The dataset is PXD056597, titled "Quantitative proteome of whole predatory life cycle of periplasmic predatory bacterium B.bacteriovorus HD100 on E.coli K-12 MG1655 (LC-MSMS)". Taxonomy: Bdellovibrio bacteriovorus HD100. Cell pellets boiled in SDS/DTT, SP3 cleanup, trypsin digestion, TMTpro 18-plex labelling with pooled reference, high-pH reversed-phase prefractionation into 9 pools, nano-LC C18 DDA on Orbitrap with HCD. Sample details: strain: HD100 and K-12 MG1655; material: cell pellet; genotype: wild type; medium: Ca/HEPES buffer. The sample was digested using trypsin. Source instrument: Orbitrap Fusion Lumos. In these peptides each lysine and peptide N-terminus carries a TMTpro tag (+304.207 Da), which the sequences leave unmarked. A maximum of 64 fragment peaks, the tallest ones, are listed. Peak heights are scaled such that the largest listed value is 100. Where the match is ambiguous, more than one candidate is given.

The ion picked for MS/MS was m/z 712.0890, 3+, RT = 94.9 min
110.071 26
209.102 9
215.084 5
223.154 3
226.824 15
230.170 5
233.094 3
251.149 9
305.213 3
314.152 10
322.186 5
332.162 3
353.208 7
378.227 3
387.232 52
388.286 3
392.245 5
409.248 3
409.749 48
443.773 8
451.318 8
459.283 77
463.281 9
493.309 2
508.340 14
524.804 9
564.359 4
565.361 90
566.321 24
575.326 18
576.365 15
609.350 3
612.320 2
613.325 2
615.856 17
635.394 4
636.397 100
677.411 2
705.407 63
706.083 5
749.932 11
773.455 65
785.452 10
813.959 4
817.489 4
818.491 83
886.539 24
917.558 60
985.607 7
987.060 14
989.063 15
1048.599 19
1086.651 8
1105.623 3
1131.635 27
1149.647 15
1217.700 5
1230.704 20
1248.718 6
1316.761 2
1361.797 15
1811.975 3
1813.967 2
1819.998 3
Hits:
* SALELVMTVLHAGGK [50%]
* SALEIVMTVLHAGGK [50%]
The I/L forms fit the peaks equally well.
Measured neutral mass: 2133.245 Da
Peak annotations (top candidate): Imm-H (110.071), internal HA (209.102), internal MT-H2O (215.084), internal LH-CO (223.154), internal MT (233.094), internal LH (251.149), tag ion (305.213), internal VMT-H2O (314.152), internal LHA (322.186), internal VMT (332.162), y5++ (387.232), b1 (392.245), y6++ (443.773), y1 (451.318), b2 (463.281), y7++ (493.309), y2 (508.340), y3 (565.361), b3 (576.365), y9++ (609.350), y4 (636.397), a4 (677.411), b4 (705.407), p-H2O+++ (706.083), b11++ (749.932), y5 (773.455), b12++ (785.452), b13++ (813.959), b5 (818.491), y6 (886.539), b6 (917.558), y7 (985.607), b7 (1048.599), y8 (1086.651), b8-H2O (1131.635), b8 (1149.647), y9 (1217.700), b9-H2O (1230.704), b9 (1248.718), y10 (1316.761), b10 (1361.797)